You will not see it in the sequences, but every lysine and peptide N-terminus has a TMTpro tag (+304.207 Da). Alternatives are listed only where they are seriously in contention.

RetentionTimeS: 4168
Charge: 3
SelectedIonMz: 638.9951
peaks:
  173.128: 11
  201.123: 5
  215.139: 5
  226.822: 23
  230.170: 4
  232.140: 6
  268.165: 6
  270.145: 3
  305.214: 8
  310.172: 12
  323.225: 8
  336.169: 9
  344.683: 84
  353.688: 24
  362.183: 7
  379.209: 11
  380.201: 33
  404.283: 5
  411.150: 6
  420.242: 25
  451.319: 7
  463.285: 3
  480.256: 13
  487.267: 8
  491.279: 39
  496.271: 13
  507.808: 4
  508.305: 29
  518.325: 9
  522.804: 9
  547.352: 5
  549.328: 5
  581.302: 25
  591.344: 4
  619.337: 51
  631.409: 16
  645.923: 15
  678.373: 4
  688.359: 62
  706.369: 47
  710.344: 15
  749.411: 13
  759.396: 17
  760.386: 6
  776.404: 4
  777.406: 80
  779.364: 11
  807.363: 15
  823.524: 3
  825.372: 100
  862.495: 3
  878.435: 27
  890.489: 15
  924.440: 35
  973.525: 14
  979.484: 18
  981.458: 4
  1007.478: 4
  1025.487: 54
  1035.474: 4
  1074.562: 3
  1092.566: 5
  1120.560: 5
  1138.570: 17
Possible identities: {"DAQSALTVS[+27.9949]ETTFGR": "90%"}
Calculated mass: 1913.9655 Da
Precursor mass error: -1.1 ppm
Explained intensity: 63%
Cleavages seen: 13 of 14
Precursor neutral mass: 1913.963 Da
Peaks accounted for:
- 232.140: y2
- 379.209: y3
- 480.256: y4
- 581.302: y5
- 710.344: y6
- 825.372: y7
- 924.440: y8
- 1025.487: y9
- 1138.570: y10
- 420.242: b1
- 491.279: b2
- 619.337: b3
- 706.369: b4
- 777.406: b5
- 890.489: b6
- 362.183: y3-NH3
- 807.363: y7-H2O
- 1007.478: y9-H2O
- 1120.560: y10-H2O
- 688.359: b4-H2O
- 759.396: b5-H2O
- 973.525: b7-H2O
- 463.285: a2
- 591.344: a3
- 678.373: a4
- 749.411: a5
- 862.495: a6
- 173.128: TV-CO internal
- 201.123: TV internal
- 215.139: LT internal
- 305.214: cleaved tag

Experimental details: The digesting enzyme was trypsin. Spectra were acquired on Orbitrap Fusion Lumos.